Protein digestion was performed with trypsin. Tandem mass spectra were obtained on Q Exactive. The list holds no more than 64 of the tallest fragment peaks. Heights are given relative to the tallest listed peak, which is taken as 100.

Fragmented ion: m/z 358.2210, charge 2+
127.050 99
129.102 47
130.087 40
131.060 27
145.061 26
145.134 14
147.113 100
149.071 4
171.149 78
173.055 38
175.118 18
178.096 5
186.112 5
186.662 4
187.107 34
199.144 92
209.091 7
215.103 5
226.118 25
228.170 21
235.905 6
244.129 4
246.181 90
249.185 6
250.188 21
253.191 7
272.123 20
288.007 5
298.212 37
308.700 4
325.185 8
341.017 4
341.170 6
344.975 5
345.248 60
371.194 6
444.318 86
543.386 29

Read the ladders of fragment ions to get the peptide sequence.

Neutral precursor mass: 714.427 Da, from m/z 358.2210 at charge 2+.

Take water plus a proton (19.018) as the start and read the y series from the C-terminus:
y1 147.113: +128.095 = K
y2 246.181: +99.068 = V
y3 345.248: +99.067 = V
y4 444.318: +99.070 = V
y5 543.386: +99.068 = V
Interval from the last y ion to the full peptide (MH+): 172.05 = a mass that would fit D + G

b-ion series, N-terminus onward, starting at 1.007 (a proton):
b2 173.055: +172.048 = a mass that would fit D + G
b3 272.123: +99.068 = V
b4 371.194: +99.071 = V
(MH+ - H2O) less the final b ion: 326.23 = an unread stretch

Sequence with mass gaps: {172.048}VVVVK.

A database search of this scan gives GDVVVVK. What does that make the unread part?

Gap 172.048 -> GD (172.048)
Its calculated mass is 714.428 Da, and the precursor gives 714.427.

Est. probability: 99%
Annotated peaks:
147.11 → y1
246.18 → y2
345.25 → y3
444.32 → y4
543.39 → y5
173.06 → b2
272.12 → b3
371.19 → b4
129.10 → y1-H2O
130.09 → y1-NH3
228.17 → y2-H2O
145.06 → a2
244.13 → a3
171.15 → int. VV-CO
187.11 → int. DV-CO
199.14 → int. VV
215.10 → int. DV
298.21 → int. VVV